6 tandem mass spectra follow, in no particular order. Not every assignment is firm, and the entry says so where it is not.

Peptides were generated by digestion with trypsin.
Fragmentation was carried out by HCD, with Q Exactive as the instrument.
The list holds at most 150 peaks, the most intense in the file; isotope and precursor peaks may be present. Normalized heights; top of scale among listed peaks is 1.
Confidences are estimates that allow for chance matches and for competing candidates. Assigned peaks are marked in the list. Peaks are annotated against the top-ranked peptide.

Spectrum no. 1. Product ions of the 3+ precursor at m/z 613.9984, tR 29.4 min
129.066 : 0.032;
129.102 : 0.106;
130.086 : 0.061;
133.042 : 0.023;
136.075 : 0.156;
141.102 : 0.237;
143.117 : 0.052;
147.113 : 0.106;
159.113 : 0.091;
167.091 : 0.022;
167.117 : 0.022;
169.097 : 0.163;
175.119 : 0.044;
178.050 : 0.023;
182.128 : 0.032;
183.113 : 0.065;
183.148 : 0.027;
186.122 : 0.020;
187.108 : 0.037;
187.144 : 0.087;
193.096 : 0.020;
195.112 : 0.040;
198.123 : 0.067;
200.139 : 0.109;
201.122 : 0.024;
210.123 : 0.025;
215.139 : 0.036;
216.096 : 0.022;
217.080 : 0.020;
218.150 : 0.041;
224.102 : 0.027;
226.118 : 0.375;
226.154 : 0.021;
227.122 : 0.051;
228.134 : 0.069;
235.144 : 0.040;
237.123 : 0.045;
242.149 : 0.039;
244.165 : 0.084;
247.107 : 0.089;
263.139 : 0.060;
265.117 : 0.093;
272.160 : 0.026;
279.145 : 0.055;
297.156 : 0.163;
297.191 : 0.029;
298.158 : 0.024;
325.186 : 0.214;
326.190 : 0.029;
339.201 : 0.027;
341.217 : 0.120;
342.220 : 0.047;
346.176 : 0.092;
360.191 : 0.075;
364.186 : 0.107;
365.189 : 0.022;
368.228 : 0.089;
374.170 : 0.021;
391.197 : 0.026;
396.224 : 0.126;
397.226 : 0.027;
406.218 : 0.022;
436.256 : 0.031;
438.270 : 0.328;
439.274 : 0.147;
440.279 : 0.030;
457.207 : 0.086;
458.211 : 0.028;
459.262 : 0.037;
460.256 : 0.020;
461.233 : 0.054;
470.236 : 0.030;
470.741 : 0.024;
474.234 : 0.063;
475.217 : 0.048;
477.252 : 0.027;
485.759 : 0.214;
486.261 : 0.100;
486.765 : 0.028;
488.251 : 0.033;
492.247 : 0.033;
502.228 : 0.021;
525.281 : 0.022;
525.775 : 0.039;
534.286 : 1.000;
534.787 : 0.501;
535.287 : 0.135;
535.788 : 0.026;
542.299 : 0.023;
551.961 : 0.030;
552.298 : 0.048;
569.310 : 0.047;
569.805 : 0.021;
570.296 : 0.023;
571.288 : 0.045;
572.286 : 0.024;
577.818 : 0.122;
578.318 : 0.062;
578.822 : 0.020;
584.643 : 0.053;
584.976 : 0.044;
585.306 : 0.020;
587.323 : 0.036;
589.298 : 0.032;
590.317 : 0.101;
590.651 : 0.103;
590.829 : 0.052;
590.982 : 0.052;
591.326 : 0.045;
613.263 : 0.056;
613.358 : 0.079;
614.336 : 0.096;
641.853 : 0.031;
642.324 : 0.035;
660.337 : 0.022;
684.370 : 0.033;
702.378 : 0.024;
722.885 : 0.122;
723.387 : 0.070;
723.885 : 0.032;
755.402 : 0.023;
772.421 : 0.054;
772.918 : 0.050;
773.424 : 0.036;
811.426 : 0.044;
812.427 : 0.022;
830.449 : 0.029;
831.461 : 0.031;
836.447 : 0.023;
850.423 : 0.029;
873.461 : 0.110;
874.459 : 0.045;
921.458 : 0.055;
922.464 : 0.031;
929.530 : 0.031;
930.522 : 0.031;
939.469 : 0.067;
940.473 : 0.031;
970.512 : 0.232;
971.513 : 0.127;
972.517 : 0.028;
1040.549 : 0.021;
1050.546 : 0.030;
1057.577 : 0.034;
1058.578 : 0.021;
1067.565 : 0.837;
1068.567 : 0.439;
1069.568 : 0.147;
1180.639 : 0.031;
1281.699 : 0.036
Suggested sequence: no reliable match
Precursor neutral mass: 1838.973 Da

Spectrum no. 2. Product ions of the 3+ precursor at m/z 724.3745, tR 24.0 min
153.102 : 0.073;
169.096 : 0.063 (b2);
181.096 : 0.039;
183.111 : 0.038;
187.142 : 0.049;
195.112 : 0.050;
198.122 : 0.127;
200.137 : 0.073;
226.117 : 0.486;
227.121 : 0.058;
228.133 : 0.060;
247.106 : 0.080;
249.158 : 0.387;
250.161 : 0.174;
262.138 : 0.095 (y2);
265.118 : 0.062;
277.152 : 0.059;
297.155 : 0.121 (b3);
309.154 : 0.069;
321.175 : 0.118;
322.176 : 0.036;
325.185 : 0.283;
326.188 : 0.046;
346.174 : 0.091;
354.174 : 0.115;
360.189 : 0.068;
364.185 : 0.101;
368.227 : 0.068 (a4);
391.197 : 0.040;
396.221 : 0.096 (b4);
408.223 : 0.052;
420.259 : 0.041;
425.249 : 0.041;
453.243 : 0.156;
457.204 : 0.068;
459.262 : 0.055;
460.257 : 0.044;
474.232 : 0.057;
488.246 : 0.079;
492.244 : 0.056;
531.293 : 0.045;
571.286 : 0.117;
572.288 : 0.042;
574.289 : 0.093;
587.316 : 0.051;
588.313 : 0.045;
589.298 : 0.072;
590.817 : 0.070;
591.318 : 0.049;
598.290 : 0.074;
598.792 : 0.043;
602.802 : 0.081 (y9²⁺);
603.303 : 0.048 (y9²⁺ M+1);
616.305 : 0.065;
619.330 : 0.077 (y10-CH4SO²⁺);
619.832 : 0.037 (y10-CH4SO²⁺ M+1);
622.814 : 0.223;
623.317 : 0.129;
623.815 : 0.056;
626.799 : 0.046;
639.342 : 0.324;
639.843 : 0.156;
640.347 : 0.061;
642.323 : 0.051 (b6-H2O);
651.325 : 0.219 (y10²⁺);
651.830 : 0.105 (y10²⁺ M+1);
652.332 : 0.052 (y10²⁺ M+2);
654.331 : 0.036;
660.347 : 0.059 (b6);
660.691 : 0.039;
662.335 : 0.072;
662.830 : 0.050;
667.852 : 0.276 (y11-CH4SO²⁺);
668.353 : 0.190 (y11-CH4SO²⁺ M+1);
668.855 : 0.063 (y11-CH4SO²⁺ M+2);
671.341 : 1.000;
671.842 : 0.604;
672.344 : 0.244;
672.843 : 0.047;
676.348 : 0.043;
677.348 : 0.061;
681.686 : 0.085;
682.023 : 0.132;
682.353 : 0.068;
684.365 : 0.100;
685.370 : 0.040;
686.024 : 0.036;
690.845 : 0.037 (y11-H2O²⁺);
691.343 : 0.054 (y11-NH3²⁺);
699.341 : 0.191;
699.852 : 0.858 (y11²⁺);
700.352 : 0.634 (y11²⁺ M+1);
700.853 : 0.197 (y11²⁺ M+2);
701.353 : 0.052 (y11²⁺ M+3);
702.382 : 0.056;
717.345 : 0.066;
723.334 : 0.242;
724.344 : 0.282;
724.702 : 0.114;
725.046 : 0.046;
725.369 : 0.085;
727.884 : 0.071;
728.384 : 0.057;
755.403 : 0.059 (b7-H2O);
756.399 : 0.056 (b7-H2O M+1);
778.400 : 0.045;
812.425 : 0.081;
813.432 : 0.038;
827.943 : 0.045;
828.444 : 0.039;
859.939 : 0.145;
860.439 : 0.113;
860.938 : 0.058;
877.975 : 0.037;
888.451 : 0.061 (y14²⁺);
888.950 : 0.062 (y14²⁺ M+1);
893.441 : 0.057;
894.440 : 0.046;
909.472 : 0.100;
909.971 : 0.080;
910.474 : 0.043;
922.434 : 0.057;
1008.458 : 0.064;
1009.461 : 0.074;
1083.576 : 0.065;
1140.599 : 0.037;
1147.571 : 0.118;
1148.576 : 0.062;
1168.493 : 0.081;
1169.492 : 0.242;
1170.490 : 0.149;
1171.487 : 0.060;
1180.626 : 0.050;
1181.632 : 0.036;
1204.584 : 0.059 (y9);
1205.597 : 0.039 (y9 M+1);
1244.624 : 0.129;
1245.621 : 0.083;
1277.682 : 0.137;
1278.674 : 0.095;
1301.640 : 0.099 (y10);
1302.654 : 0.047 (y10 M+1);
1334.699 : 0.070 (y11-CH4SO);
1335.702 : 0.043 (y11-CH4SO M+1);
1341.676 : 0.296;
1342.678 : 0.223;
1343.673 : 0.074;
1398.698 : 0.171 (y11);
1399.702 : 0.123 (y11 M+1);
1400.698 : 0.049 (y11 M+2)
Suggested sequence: APQVYTIPPPK(+114.03)EQM(+15.99)AKDK (prob. 0.20); or APQVYTIPPPKEQM(+15.99)AK(+114.03)DK (prob. 0.15)
Precursor neutral mass: 2170.102 Da

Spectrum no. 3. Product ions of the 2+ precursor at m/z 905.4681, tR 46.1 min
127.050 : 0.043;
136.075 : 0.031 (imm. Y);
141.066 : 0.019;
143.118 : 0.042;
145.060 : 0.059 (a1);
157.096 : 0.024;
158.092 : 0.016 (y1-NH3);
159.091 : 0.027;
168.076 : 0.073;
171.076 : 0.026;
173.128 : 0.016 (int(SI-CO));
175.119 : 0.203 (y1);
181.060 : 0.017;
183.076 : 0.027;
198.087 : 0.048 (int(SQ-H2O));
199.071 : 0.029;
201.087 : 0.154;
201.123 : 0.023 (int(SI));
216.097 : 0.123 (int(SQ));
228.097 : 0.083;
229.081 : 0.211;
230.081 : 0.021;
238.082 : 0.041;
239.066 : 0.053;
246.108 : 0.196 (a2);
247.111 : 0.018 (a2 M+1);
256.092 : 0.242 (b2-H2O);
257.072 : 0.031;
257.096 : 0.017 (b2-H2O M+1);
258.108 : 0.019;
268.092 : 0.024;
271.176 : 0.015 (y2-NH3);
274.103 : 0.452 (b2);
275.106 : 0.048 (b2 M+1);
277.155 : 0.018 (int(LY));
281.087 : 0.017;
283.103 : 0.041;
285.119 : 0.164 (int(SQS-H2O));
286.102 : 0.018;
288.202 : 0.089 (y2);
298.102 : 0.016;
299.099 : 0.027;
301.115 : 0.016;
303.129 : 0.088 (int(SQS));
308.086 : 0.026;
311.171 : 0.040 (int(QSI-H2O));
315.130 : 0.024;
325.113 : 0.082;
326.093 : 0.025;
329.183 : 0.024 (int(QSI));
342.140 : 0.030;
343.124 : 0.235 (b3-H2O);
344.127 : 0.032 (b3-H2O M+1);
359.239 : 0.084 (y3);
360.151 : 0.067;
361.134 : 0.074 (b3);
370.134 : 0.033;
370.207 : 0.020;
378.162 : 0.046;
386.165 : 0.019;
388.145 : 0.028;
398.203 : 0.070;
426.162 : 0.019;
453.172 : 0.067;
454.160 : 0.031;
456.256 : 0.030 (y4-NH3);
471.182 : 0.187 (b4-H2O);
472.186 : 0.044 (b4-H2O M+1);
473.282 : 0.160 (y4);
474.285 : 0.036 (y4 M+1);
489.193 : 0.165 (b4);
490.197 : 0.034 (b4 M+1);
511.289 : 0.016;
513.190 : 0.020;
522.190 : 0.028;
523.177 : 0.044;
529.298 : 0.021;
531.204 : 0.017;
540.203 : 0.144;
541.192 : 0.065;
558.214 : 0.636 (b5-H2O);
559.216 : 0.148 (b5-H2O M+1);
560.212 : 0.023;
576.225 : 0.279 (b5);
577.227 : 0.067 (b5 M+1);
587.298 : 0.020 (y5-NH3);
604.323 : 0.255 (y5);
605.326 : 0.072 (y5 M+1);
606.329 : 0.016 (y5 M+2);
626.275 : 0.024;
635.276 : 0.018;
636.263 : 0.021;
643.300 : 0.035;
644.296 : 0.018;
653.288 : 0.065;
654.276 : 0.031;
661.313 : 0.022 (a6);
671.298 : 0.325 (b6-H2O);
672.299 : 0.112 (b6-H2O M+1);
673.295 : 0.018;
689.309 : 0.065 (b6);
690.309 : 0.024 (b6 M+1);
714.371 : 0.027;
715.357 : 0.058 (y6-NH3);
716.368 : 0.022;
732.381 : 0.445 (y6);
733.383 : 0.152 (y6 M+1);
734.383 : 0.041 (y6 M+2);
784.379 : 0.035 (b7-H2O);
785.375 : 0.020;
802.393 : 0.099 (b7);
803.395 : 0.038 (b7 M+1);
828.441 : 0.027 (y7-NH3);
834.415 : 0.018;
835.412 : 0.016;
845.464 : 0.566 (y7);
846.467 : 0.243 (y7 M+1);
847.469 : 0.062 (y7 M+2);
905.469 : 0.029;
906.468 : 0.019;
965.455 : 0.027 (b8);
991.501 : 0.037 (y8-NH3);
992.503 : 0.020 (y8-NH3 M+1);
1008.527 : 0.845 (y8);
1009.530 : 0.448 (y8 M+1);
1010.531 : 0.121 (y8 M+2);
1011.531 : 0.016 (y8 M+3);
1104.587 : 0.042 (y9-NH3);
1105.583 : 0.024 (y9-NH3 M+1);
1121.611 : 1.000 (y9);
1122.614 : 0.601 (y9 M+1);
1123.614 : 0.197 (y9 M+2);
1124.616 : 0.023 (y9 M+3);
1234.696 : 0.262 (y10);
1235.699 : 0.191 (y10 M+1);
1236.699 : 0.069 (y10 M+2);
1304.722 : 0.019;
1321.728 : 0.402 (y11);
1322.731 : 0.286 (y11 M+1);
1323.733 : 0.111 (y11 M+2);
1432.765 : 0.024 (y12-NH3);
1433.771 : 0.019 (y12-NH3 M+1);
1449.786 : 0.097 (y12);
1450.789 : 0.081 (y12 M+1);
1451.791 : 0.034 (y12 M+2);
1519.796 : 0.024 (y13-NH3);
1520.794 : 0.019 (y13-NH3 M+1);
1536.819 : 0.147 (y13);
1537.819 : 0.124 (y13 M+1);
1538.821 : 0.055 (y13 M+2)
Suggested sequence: (+57.02)-DTSQSILYLQMNALR (prob. 0.70)
Precursor neutral mass: 1808.922 Da

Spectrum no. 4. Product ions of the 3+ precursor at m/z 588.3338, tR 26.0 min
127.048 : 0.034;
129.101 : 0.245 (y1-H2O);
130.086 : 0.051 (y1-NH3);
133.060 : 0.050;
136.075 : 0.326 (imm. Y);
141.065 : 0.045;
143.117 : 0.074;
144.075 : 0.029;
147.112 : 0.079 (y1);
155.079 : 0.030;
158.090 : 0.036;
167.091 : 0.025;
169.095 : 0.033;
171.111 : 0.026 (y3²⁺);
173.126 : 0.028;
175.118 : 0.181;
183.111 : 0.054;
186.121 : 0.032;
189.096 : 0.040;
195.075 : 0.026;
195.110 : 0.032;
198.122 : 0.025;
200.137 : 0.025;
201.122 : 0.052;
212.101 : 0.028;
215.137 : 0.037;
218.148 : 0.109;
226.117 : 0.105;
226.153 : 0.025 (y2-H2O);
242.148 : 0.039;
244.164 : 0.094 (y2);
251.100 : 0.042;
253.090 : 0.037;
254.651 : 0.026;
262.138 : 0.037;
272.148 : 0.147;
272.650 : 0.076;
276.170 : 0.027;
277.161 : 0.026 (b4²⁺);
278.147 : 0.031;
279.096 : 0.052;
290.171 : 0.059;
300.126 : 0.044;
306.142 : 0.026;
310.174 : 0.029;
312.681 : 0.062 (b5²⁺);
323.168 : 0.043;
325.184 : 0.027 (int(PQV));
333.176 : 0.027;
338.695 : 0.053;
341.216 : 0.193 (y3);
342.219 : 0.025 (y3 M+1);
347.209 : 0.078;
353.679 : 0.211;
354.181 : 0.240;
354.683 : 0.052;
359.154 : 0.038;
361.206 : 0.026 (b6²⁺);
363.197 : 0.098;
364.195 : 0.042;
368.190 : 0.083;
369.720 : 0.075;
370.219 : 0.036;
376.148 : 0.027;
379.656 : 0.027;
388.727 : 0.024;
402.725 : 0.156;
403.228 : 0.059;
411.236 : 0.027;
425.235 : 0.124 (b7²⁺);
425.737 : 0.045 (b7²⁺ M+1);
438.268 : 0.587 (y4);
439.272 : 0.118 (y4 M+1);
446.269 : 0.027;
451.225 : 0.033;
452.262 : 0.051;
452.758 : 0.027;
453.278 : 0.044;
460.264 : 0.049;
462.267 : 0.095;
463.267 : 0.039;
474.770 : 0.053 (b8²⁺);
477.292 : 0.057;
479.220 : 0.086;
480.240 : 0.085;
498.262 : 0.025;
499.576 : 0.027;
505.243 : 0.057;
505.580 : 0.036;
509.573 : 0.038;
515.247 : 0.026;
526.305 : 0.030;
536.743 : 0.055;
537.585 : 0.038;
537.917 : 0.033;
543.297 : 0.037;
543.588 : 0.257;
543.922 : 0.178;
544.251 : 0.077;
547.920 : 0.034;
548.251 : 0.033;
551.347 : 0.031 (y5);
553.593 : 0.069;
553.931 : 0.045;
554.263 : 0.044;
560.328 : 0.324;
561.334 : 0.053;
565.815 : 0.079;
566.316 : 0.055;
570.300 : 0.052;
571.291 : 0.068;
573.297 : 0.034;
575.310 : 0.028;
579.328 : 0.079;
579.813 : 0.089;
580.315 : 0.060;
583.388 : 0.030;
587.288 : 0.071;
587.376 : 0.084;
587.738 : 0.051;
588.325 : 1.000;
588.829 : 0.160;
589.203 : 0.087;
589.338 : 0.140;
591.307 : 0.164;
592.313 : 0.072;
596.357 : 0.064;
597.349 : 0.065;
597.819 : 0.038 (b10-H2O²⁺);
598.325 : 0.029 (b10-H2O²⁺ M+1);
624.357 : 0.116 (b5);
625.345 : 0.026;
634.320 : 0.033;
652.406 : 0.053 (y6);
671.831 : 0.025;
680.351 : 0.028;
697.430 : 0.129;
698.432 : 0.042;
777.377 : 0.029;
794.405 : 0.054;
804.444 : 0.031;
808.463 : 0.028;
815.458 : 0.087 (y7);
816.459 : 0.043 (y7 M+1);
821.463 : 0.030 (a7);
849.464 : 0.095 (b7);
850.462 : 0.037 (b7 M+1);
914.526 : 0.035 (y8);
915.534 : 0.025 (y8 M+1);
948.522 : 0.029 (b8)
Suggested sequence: GRPK(+114.03)APQVYTIPPPK (prob. 0.85)
Error: +1.0 ppm | Matched intensity: 25% | Bond coverage: 11 of 14 | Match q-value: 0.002 | Precursor neutral mass: 1761.980 Da

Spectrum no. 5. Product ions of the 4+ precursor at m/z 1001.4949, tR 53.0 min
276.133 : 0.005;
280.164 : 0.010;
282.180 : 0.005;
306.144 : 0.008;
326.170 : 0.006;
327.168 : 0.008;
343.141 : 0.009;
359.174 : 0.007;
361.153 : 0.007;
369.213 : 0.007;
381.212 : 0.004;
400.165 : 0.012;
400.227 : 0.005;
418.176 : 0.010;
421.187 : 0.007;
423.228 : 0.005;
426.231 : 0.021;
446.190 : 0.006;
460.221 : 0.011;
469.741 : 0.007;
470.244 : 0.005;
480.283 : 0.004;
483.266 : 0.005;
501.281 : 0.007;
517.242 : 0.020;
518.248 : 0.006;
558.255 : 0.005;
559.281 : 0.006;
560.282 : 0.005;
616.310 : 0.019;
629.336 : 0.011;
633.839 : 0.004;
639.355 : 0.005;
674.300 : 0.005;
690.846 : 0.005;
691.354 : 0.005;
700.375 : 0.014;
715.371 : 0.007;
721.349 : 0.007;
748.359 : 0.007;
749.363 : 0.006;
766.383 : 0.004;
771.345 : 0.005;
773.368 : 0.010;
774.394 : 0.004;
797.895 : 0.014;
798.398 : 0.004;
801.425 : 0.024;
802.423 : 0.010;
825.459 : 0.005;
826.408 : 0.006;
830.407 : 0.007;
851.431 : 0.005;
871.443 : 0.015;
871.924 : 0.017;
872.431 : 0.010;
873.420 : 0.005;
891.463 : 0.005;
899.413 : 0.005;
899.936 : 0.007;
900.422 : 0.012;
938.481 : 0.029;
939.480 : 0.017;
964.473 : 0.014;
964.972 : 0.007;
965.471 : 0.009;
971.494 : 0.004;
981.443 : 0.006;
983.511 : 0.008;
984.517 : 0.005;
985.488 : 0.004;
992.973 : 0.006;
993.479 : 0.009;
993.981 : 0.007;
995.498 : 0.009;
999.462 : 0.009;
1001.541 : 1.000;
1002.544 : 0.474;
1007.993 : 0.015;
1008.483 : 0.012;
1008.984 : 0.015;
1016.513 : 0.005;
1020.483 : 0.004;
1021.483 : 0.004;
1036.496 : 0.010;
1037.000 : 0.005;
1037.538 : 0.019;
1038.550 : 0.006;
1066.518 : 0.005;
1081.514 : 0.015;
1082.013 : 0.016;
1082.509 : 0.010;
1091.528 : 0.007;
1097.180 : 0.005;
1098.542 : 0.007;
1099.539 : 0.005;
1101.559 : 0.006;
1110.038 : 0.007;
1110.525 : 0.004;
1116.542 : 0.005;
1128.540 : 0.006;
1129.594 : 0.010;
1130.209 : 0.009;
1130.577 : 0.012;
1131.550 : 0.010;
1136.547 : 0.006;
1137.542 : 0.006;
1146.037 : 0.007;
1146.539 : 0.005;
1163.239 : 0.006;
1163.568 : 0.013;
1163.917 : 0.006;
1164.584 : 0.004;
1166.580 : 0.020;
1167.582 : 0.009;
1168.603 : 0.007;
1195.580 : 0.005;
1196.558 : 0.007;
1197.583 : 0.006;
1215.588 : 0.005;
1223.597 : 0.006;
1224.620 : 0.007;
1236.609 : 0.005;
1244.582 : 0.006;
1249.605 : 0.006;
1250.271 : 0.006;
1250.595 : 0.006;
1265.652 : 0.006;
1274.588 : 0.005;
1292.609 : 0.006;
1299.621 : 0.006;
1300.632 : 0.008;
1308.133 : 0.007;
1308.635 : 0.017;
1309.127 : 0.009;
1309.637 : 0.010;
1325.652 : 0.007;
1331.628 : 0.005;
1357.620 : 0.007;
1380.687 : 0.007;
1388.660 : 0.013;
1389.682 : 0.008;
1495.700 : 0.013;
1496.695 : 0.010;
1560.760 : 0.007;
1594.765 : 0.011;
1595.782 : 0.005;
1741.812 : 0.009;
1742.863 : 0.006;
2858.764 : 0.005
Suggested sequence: none found
Precursor neutral mass: 4001.950 Da

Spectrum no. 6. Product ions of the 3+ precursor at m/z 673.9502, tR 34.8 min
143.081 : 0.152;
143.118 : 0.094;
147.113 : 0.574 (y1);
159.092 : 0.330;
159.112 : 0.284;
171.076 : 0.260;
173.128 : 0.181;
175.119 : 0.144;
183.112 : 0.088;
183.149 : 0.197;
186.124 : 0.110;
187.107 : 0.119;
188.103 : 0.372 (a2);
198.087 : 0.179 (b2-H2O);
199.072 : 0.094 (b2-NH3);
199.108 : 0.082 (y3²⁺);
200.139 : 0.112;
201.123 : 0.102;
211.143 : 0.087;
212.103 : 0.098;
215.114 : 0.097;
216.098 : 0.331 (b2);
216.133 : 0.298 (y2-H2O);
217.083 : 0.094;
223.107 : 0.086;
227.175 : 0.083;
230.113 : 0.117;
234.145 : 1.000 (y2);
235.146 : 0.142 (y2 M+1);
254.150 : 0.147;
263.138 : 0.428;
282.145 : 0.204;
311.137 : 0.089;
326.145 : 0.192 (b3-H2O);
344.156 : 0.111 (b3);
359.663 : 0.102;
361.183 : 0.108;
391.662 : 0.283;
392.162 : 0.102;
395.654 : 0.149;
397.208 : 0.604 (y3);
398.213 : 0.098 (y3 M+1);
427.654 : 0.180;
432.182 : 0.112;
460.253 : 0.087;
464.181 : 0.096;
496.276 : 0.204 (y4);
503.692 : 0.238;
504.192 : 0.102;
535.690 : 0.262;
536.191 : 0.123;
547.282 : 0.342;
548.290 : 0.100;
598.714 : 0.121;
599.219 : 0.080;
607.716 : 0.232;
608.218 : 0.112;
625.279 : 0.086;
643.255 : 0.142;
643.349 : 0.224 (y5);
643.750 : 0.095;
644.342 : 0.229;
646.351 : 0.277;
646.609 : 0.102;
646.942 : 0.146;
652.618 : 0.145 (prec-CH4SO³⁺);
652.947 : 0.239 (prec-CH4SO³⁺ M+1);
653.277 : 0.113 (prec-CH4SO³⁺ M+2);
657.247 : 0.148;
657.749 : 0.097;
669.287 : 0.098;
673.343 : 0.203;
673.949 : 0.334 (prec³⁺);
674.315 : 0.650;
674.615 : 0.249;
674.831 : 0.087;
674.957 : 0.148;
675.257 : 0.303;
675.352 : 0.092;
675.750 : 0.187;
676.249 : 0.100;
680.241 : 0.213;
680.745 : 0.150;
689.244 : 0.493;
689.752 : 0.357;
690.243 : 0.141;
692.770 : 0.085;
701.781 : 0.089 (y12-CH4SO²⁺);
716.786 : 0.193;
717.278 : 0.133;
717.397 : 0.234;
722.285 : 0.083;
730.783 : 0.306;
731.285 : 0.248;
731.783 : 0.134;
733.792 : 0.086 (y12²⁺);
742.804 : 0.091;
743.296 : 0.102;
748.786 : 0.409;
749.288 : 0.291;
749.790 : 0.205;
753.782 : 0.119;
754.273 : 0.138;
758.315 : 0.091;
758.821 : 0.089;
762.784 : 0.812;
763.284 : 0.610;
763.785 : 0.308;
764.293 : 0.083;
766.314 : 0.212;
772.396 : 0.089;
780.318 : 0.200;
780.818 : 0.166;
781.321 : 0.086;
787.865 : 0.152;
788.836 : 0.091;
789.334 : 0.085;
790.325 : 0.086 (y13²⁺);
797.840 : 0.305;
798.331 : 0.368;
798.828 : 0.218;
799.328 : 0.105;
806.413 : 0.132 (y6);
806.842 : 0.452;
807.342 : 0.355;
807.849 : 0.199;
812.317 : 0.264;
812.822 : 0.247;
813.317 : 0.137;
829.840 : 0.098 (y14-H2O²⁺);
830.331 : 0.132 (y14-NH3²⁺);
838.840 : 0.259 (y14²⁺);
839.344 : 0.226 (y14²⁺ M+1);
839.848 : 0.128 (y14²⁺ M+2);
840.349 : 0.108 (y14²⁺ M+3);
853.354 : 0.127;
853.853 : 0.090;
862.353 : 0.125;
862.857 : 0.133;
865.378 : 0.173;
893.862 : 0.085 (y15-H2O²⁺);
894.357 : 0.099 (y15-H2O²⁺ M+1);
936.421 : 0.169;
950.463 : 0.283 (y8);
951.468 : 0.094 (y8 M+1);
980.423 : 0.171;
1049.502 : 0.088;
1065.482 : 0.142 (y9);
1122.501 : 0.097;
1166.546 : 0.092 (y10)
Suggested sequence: NTQPIM(+15.99)DTDGSYFVYSK and a potassium ion in place of a proton (+37.956 Da), position not fixed by the fragments (prob. 0.90)
Precursor neutral mass: 2018.829 Da